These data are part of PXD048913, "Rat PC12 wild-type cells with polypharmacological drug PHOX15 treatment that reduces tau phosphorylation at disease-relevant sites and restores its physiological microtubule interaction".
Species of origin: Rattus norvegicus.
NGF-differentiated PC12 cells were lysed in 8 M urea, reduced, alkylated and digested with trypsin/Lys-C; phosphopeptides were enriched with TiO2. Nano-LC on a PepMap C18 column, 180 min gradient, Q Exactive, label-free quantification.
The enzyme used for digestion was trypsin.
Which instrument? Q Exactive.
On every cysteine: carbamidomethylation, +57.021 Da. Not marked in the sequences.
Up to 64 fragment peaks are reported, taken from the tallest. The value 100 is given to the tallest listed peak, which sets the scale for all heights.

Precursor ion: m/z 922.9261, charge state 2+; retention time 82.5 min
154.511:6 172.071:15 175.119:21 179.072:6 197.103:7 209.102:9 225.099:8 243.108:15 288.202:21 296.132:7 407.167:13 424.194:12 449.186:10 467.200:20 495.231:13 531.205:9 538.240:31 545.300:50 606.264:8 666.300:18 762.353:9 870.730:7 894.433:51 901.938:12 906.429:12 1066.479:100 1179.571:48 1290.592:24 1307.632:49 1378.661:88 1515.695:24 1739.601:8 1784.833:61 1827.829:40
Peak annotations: b1 172.071, y1 175.119, internal-HA 209.102, b2-H2O 225.099, b2 243.108, y2 288.202, internal-SHAQ 424.194, b4-H2O 449.186, b4 467.200, b5 538.240, y4 545.300, b6 666.300, b7-NH3 762.353, y7 894.433, y9 1066.479, y10 1179.571, y11-NH3 1290.592, y11 1307.632, y12 1378.661, y13 1515.695
Call: (carb)-QASHAQLGDAYDQEIR (85%); else other (15%)
Modifications: carbamylation on the N-terminus; Monoisotopic mass: 1843.8449 Da; Bond coverage: 11 of 15; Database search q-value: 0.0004; Source protein: Neurofilament medium polypeptide (Nefm, P12839); Organism: Rattus norvegicus; Neutral mass: 1843.838 Da